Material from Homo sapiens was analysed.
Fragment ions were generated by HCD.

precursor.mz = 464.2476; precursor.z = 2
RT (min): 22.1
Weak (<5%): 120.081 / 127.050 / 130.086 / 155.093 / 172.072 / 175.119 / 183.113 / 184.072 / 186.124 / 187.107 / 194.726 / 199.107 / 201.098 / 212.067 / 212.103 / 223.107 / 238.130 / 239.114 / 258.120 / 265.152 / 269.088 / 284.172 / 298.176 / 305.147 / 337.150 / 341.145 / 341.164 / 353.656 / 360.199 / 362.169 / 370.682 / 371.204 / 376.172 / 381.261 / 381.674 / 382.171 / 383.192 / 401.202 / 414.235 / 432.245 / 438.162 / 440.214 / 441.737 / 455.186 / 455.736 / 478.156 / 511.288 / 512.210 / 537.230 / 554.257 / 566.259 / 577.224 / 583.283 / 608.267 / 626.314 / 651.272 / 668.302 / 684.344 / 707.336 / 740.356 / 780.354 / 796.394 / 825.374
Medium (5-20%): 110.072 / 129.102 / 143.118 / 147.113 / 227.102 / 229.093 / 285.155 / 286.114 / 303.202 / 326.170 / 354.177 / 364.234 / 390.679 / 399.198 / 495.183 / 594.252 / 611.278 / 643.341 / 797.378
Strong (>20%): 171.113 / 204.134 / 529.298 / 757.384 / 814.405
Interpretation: IGNNPEVGK
ID confidence: almost certain
Modified residues: none | Formula: C39H66N12O14 | Monoisotopic mass: 926.4821 Da | Precursor mass error: -1.6 ppm | Cleavages seen: 8 of 8 | From protein: Protein-glutamine gamma-glutamyltransferase K (TGM1, P22735) | Location: 169-177 | Order not shown by the fragments: none
Peak labels: 129.102 [y1-H2O], 130.086 [y1-NH3], 143.118 [a2], 147.113 [y1], 171.113 [b2], 172.072 [int(GN)], 186.124 [y2-H2O], 187.107 [y2-NH3], 199.107 [int(PE-CO)], 201.098 [int(NN-CO)], 204.134 [y2], 212.103 [int(NP)], 227.102 [int(PE)], 229.093 [int(NN)], 265.152 [y5++], 285.155 [b3], 286.114 [int(GNN)], 303.202 [y3], 326.170 [int(PEV)], 341.145 [int(NPE)], 370.682 [y7-NH3++], 371.204 [a4], 382.171 [b4-NH3], 383.192 [int(PEVG)], 399.198 [b4], 414.235 [y4-H2O], 432.245 [y4], 440.214 [int(NPEV)], 455.186 [int(NNPE)], 455.736 [precursor-NH3++], 511.288 [y5-H2O], 529.298 [y5], 608.267 [b6-NH3], 626.314 [y6-NH3], 643.341 [y6], 707.336 [b7-NH3], 740.356 [y7-NH3], 757.384 [y7], 796.394 [y8-H2O], 797.378 [y8-NH3], 814.405 [y8]